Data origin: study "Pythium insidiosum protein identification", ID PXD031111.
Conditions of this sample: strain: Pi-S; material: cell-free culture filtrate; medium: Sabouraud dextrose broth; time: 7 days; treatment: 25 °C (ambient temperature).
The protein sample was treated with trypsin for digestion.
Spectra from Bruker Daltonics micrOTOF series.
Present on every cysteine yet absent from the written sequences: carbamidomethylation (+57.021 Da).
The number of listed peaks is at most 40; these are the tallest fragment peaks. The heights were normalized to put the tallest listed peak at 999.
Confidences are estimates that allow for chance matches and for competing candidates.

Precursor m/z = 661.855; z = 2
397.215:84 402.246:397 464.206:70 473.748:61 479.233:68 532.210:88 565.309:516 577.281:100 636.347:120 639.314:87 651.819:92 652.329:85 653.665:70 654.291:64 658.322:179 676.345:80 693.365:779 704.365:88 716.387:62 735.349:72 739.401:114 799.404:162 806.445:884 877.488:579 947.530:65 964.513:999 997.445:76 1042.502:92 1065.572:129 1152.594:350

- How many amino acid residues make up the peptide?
  13 residues long.

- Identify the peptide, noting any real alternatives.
  1. GISTSALQYGGIR - 0.99

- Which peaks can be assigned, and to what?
  964.513 (y9), 806.445 (y7), 693.365 (y6), 877.488 (y8), 565.309 (y5), 402.246 (y4), 1152.594 (y11), 1065.572 (y10), 676.345 (y6-17)

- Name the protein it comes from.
  alpha-glucosidase (P43SY_005707, A0AAD5QAT4, Pythium insidiosum), residues 616 to 628.